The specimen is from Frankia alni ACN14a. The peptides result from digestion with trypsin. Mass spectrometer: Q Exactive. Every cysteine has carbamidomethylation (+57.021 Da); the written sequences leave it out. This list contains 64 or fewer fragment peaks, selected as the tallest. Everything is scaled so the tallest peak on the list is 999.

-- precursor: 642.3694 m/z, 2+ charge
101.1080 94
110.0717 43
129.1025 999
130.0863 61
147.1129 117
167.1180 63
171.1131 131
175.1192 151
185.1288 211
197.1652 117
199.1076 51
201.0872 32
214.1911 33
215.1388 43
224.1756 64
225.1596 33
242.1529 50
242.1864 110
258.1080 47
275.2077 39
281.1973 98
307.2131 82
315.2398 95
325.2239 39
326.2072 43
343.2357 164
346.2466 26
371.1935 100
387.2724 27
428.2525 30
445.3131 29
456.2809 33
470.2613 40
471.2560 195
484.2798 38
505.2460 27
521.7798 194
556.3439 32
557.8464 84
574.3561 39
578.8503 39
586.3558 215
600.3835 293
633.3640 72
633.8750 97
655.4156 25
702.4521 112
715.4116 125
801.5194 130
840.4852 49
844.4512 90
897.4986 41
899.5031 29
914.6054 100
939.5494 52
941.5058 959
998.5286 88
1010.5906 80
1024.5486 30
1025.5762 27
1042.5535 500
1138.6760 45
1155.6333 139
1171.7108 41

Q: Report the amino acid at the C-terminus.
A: Arginine, written R.

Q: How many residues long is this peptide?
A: 12 residues.

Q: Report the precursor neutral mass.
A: Applying (m/z − 1.00728) × 2 yields 1282.724 Da.

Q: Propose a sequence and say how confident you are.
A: KITPEDGGVIVR [0.99]

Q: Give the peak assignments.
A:
175.1192 y(1)
387.2724 y(3)
600.3835 y(6)
715.4116 y(7)
844.4512 y(8)
941.5058 y(9)
471.2560 y(9)++
1042.5535 y(10)
521.7798 y(10)++
1155.6333 y(11)
242.1864 b(2)
343.2357 b(3)
371.1935 b(7)++
1024.5486 y(10)-H2O
224.1756 b(2)-H2O
225.1596 b(2)-NH3
325.2239 b(3)-H2O
326.2072 b(3)-NH3
101.1080 a(1)
214.1911 a(2)
315.2398 a(3)
633.3640 p-H2O++
199.1076 internal-TP
215.1388 internal-IT
Probably co-isolated: IGAELVKEVAKK [z=2] - y(1) 147.1129, b(2) 171.1131, y(2) 275.2077, y(3) 346.2466, y(4) 445.3131, b(5) 484.2798, y(5) 574.3561, y(6) 702.4521, y(7) 801.5194, b(8) 840.4852, y(8) 914.6054, b(9) 939.5494, b(10) 1010.5906, y(11) 1171.7108